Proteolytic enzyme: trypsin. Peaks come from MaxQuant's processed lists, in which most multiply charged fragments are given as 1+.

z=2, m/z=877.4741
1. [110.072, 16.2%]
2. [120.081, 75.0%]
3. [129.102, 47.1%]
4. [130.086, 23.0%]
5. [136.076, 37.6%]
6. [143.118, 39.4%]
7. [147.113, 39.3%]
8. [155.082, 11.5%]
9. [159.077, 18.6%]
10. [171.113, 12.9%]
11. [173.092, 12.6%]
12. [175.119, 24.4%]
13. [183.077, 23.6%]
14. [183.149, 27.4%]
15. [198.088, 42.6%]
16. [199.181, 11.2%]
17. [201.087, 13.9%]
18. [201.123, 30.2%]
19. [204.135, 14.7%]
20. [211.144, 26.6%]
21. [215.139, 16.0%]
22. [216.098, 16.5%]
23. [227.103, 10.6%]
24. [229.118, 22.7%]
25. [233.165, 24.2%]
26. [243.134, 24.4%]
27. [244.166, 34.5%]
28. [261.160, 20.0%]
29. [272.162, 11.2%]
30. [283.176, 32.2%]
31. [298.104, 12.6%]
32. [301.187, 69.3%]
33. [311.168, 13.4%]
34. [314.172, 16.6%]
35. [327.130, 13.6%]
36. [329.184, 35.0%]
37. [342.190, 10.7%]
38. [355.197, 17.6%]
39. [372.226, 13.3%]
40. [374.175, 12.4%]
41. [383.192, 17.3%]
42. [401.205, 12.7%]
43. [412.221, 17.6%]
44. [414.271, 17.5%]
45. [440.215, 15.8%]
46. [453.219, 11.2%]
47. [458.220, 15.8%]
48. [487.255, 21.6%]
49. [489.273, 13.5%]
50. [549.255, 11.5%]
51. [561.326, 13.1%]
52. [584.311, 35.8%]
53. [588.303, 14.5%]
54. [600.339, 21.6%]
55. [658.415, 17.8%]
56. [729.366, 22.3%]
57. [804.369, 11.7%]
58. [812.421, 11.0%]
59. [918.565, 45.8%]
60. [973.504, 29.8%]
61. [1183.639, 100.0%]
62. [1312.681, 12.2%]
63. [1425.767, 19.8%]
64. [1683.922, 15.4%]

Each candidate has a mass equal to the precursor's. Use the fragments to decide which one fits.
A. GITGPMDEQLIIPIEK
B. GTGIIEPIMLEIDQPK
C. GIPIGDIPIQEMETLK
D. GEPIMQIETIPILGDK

The answer is B. Matched b and y ions per candidate: 5 for A, 12 for B, 2 for C and 1 for D.

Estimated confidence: 99%
Matched peaks: 129.102 -> y1-H2O+, 130.086 -> y1-NH3+, 147.113 -> y1+, 159.077 -> b2+, 198.088 -> b3-H2O+, 216.098 -> b3+, 244.166 -> y2+, 272.162 -> internal TGI, 301.187 -> a4+, 311.168 -> b4-H2O+, 329.184 -> b4+, 355.197 -> y3-NH3+, 372.226 -> y3+, 374.175 -> internal MLE, 487.255 -> y4+, 584.311 -> internal PIMLE, 600.339 -> y5+, 973.504 -> y8+, 1183.639 -> y10+, 1312.681 -> y11+, 1425.767 -> y12+